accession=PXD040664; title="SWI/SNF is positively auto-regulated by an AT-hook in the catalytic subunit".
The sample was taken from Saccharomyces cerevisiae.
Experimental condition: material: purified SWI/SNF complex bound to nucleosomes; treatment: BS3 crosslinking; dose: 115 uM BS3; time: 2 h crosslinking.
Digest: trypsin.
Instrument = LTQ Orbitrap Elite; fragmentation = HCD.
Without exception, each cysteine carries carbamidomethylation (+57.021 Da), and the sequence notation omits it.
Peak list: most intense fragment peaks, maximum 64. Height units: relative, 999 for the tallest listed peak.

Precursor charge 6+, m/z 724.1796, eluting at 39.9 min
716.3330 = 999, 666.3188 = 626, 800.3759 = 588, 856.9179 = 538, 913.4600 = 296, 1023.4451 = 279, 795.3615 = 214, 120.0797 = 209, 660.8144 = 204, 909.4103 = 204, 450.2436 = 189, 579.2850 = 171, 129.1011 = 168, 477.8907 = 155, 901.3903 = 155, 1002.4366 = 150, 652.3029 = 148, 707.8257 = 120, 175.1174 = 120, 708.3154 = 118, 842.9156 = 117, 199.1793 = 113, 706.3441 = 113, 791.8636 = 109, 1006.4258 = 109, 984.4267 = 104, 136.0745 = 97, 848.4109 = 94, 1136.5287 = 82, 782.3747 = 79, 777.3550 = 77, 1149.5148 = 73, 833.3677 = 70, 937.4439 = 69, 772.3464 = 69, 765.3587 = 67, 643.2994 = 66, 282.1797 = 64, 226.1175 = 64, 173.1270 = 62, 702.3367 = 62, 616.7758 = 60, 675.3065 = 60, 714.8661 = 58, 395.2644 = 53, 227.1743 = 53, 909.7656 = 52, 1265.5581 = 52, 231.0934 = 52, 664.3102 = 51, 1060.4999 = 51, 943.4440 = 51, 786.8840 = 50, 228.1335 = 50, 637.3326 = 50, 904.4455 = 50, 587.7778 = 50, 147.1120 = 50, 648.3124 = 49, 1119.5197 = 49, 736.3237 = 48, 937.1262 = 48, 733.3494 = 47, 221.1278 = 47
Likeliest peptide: KLHQESEHANEQPAIIPQKDSSEETFTELNNESEFQR (good, 90%)
Mods: none | Calculated mass: 4339.0265 Da | Precursor mass error: +1.7 ppm | Matched intensity: 68% | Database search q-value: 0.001 | Taxon: Saccharomyces cerevisiae | Neutral mass: 4339.034 Da
Peak labels:
716.3330 = 999 b(12)++, 666.3188 = 626 y(5), 800.3759 = 588 b(14)++, 856.9179 = 538 b(15)++, 913.4600 = 296 b(16)++, 1023.4451 = 279 y(8), 795.3615 = 214 y(6), 120.0797 = 209 imm F, 660.8144 = 204 none, 909.4103 = 204 y(7), 450.2436 = 189 y(3), 579.2850 = 171 y(4), 129.1011 = 168 none, 477.8907 = 155 b(12)+++, 901.3903 = 155 none, 1002.4366 = 150 none, 652.3029 = 148 b(11)++, 707.8257 = 120 none, 175.1174 = 120 y(1), 708.3154 = 118 none, 842.9156 = 117 none, 199.1793 = 113 int(II-CO), 706.3441 = 113 b(6)-NH3, 791.8636 = 109 b(14)-NH3++, 1006.4258 = 109 y(8)-NH3, 984.4267 = 104 none, 136.0745 = 97 none, 848.4109 = 94 b(15)-NH3++, 1136.5287 = 82 y(9), 782.3747 = 79 none, 777.3550 = 77 y(6)-H2O, 1149.5148 = 73 none, 833.3677 = 70 none, 937.4439 = 69 none, 772.3464 = 69 none, 765.3587 = 67 none, 643.2994 = 66 b(11)-H2O++, 282.1797 = 64 int(PAI), 226.1175 = 64 int(QP), 173.1270 = 62 none, 702.3367 = 62 none, 616.7758 = 60 none, 675.3065 = 60 none, 714.8661 = 58 none, 395.2644 = 53 int(PAII), 227.1743 = 53 int(II), 909.7656 = 52 none, 1265.5581 = 52 none, 231.0934 = 52 none, 664.3102 = 51 none, 1060.4999 = 51 none, 943.4440 = 51 none, 786.8840 = 50 none, 228.1335 = 50 int(LN), 637.3326 = 50 none, 904.4455 = 50 none, 587.7778 = 50 b(10)++, 147.1120 = 50 none, 648.3124 = 49 y(5)-H2O, 1119.5197 = 49 none, 736.3237 = 48 none, 937.1262 = 48 none, 733.3494 = 47 none, 221.1278 = 47 none